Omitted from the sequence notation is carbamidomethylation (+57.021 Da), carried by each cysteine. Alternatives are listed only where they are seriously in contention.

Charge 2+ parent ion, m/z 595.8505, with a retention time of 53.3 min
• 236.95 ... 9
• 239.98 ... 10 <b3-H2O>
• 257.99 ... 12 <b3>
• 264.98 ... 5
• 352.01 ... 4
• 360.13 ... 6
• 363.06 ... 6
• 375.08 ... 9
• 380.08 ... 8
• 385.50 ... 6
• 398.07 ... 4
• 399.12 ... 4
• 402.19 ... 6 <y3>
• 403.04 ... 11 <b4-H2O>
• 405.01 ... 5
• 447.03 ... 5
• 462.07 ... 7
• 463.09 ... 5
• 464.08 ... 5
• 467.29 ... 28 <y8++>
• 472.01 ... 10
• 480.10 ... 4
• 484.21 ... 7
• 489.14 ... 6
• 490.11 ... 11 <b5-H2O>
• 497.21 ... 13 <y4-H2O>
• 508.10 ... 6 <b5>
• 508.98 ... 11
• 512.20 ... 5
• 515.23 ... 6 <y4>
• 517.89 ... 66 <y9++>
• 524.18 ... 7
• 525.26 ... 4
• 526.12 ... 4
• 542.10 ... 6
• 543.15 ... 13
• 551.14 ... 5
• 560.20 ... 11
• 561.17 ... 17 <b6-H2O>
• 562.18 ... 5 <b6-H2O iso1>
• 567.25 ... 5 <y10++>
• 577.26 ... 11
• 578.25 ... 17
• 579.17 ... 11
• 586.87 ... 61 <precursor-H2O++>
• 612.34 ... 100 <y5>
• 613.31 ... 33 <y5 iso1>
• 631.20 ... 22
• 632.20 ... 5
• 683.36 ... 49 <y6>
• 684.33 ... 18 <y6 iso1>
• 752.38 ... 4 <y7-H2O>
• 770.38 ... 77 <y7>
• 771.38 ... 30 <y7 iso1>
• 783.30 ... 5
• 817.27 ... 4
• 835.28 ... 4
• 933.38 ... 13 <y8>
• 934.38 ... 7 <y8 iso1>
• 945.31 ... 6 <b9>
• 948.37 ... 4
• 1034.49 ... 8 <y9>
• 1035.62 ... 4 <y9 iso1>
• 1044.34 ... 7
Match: GVTYSAPLRVK
Chance of being right: 0.99
Modifications: none; Elemental formula: C54H91N15O15; Theoretical neutral mass: 1189.6819 Da; Share of listed intensity explained: 69%; Backbone bonds with an ion: 9 of 10; From protein: DNA-directed RNA polymerase subunit beta (rpoB, P0A8V4); Species: Escherichia coli; Observed mass: 1189.686 Da; Residues whose order the peaks leave open: V10-K11

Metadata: In terms of species, the sample is from Escherichia coli. Sample details: material: cells. Digestion: trypsin. Which instrument and fragmentation? LTQ Orbitrap Elite and CID. Low-resolution MS/MS; allow 0.5 m/z on fragment masses.